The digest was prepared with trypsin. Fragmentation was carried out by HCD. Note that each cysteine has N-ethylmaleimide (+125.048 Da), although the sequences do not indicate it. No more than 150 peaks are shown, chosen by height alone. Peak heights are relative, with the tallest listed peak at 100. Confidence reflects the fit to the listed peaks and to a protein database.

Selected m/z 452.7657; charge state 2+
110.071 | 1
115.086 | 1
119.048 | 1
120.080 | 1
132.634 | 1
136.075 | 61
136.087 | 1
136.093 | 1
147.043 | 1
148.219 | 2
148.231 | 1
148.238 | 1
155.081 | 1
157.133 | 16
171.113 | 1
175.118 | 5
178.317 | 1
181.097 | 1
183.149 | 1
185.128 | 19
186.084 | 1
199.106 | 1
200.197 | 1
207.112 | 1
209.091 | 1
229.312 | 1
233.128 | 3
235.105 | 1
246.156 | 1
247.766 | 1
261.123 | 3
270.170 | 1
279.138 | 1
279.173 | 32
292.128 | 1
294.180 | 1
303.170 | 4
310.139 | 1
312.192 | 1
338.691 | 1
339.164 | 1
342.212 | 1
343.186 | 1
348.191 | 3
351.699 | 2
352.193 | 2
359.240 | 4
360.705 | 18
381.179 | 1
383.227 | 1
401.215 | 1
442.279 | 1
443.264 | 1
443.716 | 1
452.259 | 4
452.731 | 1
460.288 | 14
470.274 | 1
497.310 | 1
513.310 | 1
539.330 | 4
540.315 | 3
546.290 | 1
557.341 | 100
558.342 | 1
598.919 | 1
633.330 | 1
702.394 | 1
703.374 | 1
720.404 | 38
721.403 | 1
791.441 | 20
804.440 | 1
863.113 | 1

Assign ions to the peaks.
136.075 (imm Y); 157.133 (a(2)); 171.113 (internal PT-CO); 175.118 (y(1)); 181.097 (internal PT-H2O); 185.128 (b(2)); 199.106 (internal PT); 233.128 (internal YP-CO); 246.156 (y(2)); 261.123 (internal YP); 270.170 (y(5)-H2O^2); 279.173 (y(5)^2); 294.180 (internal PTL-H2O); 312.192 (internal PTL); 342.212 (y(3)-NH3); 348.191 (b(3)); 351.699 (y(6)-H2O^2); 352.193 (y(6)-NH3^2); 359.240 (y(3)); 360.705 (y(6)^2); 383.227 (internal PTLA); 442.279 (y(4)-H2O); 443.264 (y(4)-NH3); 460.288 (y(4)); 539.330 (y(5)-H2O); 540.315 (y(5)-NH3); 546.290 (b(5)); 557.341 (y(5)); 558.342 (y(5)+i); 702.394 (y(6)-H2O); 703.374 (y(6)-NH3); 720.404 (y(6)); 721.403 (y(6)+i); 791.441 (y(7))

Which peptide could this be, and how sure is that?
LAYPTLAR - 0.99

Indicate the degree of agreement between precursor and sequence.
That is an error of -1.1 ppm, since the calculated m/z is 452.7662.